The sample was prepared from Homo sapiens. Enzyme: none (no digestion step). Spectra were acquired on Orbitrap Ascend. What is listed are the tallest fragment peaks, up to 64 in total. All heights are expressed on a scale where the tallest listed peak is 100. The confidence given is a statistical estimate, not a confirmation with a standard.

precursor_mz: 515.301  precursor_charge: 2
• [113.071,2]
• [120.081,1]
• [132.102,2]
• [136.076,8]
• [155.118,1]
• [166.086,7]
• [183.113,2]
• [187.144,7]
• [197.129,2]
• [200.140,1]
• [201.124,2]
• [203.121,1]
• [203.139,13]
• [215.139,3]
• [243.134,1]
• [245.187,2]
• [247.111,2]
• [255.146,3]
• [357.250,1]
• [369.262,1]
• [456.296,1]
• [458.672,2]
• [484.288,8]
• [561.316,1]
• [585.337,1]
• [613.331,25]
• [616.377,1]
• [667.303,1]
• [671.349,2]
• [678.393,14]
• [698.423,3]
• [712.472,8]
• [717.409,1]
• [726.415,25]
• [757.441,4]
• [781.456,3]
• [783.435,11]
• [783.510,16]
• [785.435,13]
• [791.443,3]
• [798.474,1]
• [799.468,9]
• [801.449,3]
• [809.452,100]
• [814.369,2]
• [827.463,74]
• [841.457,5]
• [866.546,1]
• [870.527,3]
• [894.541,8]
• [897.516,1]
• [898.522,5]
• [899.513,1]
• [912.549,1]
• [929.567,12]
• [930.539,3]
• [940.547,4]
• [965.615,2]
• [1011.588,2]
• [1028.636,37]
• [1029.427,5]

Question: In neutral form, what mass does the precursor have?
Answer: The m/z less the proton mass (1.00728), all multiplied by 2, is 1028.587 Da.

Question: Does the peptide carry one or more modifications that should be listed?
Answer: No.

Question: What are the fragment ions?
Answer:
| m/z | ion |
|---|---|
| 203.139 | y2 |
| 369.262 | b3 |
| 484.288 | b4 |
| 613.331 | b5 |
| 726.415 | b6 |
| 827.463 | b7 |
| 940.547 | b8 |
| 809.452 | b7-H2O |
| 456.296 | a4 |
| 585.337 | a5 |
| 698.423 | a6 |
| 799.468 | a7 |
| 912.549 | a8 |
| 187.144 | internal-LT-CO |
| 197.129 | internal-LT-H2O |
| 215.139 | internal-LT |
| 243.134 | internal-EL |

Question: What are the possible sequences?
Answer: RVLDELTLA, probability 99%

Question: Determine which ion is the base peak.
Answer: The peak at m/z 809.452 comes from b7-H2O, that is, the first 7 residues (RVLDELT), charge 1+ after loss of water.